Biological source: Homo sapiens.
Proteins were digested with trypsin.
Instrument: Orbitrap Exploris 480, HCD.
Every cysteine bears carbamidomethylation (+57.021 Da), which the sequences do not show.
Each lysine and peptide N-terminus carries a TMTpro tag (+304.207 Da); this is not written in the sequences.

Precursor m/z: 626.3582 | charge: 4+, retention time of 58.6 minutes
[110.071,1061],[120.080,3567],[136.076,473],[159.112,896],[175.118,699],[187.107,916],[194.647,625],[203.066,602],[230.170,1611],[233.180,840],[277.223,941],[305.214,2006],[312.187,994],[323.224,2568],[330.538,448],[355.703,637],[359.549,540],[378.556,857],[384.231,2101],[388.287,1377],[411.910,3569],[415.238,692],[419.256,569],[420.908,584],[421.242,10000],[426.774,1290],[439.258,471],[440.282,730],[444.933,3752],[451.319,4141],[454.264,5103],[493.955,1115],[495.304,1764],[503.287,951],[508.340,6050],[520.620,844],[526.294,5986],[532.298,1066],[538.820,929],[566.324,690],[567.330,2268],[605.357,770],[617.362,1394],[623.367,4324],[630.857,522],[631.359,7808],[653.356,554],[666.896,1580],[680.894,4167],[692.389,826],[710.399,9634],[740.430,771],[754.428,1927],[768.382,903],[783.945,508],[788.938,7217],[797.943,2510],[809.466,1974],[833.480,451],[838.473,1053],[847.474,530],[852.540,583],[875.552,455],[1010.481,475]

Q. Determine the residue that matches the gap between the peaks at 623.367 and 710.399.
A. The observed gap, 87.032, agrees with the residue mass of serine (S), 87.032.

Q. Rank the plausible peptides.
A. {"KDHSGQVFSVVSN[+0.9840]GK": "very high, 99%"}

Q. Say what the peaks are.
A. 451.319 [y1], 508.340 [y2], 623.367 [y3], 312.187 [y3^2], 710.399 [y4], 355.703 [y4^2], 809.466 [y5], 852.540 [b2], 426.774 [b2^2], 495.304 [b3^2], 330.538 [b3^3], 538.820 [b4^2], 359.549 [b4^3], 567.330 [b5^2], 378.556 [b5^3], 631.359 [b6^2], 421.242 [b6^3], 680.894 [b7^2], 454.264 [b7^3], 754.428 [b8^2], 503.287 [b8^3], 797.943 [b9^2], 532.298 [b9^3], 847.474 [b10^2], 605.357 [y3-H2O], 692.389 [y4-H2O], 788.938 [b9-H2O^2], 838.473 [b10-H2O^2], 159.112 [int. SV-CO], 187.107 [int. SV], 203.066 [int. SN[+0.9840]], 110.071 [imm(H)], 120.080 [imm(F)], 305.214 [cleaved tag]

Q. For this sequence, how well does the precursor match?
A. Against the calculated m/z of 626.3588, the error is -0.9 ppm.